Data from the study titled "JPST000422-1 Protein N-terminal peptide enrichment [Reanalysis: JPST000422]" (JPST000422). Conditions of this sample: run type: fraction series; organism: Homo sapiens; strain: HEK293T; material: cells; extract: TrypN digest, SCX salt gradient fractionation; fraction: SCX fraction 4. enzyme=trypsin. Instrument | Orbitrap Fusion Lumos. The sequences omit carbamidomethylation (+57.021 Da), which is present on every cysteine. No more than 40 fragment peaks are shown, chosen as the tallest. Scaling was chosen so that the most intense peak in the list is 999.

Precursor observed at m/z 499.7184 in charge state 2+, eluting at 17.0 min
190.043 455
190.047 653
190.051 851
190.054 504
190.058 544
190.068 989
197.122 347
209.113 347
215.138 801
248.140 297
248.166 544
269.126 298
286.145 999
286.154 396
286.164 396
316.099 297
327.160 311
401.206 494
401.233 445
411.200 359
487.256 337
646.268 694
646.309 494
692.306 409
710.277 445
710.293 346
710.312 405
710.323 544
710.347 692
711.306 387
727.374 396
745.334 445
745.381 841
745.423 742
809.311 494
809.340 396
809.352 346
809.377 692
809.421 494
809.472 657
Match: [Acetyl]-M[Oxidation]VGEM[Oxidation]ETK
Reliability: 90%
Modified residues: acetylation on the N-terminus, oxidation on M1 and oxidation on M5
Elemental formula: C39H67N9O17S2
Calculated mass: 997.4096 Da
Error: +12.6 ppm
Fragment ions:
248.166 → y2
710.312 → y6
809.377 → y7
190.054 → b1
646.309 → y6-CH4SO
692.306 → y6-H2O
745.381 → y7-CH4SO